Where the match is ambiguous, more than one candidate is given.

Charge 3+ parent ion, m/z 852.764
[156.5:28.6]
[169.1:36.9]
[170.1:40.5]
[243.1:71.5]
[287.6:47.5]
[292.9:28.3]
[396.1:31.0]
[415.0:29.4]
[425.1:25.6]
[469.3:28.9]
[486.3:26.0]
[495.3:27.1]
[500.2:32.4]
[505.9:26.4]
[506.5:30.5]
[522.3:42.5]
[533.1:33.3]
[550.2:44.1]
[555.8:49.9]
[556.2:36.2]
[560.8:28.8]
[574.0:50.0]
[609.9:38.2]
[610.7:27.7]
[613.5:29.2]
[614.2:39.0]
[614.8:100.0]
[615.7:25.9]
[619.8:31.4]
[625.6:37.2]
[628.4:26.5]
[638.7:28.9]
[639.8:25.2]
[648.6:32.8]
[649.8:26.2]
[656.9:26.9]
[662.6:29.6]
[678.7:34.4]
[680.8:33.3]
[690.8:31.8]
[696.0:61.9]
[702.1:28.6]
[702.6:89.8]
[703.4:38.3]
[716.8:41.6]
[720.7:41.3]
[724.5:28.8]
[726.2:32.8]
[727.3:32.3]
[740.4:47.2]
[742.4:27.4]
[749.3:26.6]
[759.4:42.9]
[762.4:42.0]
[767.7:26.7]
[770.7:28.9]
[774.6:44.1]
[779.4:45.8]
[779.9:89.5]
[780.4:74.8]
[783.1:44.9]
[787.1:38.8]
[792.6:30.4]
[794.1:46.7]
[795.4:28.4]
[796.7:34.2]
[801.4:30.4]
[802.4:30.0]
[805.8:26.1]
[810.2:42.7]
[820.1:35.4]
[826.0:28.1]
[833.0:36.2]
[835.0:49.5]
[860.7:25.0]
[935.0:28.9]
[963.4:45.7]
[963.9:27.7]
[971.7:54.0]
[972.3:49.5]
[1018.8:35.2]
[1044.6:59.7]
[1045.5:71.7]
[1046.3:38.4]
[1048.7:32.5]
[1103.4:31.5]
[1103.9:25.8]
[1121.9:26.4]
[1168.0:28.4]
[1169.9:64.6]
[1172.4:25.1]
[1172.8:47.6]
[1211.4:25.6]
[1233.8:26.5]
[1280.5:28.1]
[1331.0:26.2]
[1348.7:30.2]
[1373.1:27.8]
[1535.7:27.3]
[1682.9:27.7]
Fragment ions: 415.0 is b4, 486.3 is b5, 614.2 is b6, 648.6 is y21 3+, 779.9 is y16 2+, 780.4 is y25 3+, 805.8 is b18 2+, 810.2 is y8, 972.3 is y21 2+, 1044.6 is y10, 1169.9 is y25 2+
First choice: AM(ox)PVAQGGTAVGTGLNAPHGFAAAFAR
Match confidence: probable
Mods: oxidation on M2
Formula: C112H174N34O33S
Calculated mass: 2555.2703 Da
Backbone bonds with an ion: 8 of 26
Protein match: Fumarate hydratase class II (fumC, Q0K515)
Location: 227-253
Organism: Cupriavidus necator
Order not shown by the fragments: A1-M2, P3-V4, G7-V11, G12-A17, G20-R27

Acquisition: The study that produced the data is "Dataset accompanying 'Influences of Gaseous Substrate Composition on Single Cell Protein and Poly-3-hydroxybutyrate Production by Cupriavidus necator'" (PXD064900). Material from Cupriavidus necator H16 was analysed. Digestion protease: trypsin. Recorded on Orbitrap Fusion Lumos. Fragments were measured at unit resolution, so match them within 0.5 m/z.